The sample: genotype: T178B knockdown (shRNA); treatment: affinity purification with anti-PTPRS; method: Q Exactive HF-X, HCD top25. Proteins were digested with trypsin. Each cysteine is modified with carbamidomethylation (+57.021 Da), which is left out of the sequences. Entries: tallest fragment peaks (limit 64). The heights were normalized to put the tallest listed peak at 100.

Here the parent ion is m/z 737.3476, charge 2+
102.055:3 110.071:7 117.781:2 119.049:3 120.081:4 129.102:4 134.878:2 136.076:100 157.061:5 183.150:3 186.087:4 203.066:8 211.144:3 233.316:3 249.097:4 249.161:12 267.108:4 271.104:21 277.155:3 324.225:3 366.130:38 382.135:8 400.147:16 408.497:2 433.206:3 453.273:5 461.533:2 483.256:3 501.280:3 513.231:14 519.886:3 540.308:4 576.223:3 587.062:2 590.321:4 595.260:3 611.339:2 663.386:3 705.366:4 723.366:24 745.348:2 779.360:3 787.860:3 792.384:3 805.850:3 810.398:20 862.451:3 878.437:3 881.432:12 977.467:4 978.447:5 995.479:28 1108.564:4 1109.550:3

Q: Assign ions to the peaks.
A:
immonium E	102.06
immonium H	110.07
immonium Y	136.08
internal PI-CO	183.15
internal NA	186.09
b(2)+	203.07
internal PI	211.14
internal EH-H2O	249.10
internal YI-CO	249.16
internal EH	267.11
y(2)+	271.10
internal YI	277.16
internal PII	324.23
b(3)+	366.13
y(3)-H2O+	382.14
y(3)+	400.15
internal PIIE	453.27
y(4)+	513.23
y(6)+	723.37
y(7)-H2O+	792.38
y(7)+	810.40
y(8)+	881.43
y(9)-H2O+	977.47
y(9)-NH3+	978.45
y(9)+	995.48
y(10)+	1108.56

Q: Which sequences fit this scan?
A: {"SDYINASPIIEHD": "confident"}

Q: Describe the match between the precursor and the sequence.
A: Error +1.6 ppm vs. calculated m/z 737.3464.